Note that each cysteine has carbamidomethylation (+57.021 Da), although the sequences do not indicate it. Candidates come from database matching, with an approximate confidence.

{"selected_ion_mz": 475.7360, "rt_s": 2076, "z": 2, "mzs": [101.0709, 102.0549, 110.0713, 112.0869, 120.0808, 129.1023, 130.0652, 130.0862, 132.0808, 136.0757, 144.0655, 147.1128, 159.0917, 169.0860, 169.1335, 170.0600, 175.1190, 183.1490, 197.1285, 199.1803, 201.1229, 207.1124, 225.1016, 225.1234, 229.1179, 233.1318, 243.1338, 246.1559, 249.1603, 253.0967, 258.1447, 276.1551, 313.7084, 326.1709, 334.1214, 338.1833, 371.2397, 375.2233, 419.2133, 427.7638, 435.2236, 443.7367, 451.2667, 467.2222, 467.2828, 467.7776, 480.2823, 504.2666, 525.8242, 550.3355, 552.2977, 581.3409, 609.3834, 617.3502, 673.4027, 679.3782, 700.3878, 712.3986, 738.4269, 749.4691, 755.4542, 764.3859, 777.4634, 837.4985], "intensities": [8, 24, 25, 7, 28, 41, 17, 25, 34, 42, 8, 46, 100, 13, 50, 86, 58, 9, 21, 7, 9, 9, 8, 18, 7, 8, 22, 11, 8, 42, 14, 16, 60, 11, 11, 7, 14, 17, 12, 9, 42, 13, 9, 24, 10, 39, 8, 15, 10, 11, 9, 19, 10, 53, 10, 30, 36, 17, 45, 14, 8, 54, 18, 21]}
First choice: WM[Oxidation]LEVEK (0.99)
Modified residues: oxidation on M2
Molecular formula: C43H67N9O13S
Mass error: -0.5 ppm
Cleavages seen: 6 of 6
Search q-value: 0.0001
Organism: Streptomyces albidoflavus
Neutral mass: 949.457 Da
Annotated peaks:
102.0549  Imm-E
129.1023  y1-18
130.0862  y1-17
147.1128  y1
159.0917  Imm-W
258.1447  y2-18
276.1551  y2
334.1214  b2
375.2233  y3
419.2133  a3
443.7367  precursor-64^2+
467.2222  precursor-17^2+
504.2666  y4
617.3502  y5
700.3878  y6-64
764.3859  y6

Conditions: Cleaved with trypsin. For these measurements the instrument was Orbitrap Exploris 480 and fragmentation was done by HCD.